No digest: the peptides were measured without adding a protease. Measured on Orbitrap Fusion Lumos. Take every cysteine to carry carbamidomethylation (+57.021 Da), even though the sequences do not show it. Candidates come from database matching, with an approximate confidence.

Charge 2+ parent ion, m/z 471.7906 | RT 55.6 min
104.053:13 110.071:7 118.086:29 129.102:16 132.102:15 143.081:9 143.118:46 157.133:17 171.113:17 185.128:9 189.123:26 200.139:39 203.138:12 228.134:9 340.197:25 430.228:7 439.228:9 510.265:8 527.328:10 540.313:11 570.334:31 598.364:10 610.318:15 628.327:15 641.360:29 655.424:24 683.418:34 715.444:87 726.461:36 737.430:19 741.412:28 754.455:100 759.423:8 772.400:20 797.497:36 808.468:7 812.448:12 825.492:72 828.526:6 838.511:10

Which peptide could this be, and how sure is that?
NLSRVIAAV
Conf.: firm, 99%

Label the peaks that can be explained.
118.09  y1
143.08  int AA
157.13  int IA-CO
171.11  y2-H2O
185.13  int IA
189.12  y2
200.14  a2
228.13  b2
570.33  b5
655.42  a6
683.42  b6
715.44  y7
726.46  a7
737.43  b7-NH3
754.46  b7
797.50  a8
808.47  b8-NH3
825.49  b8
828.53  y8

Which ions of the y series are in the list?
y1, y2, y7 and y8.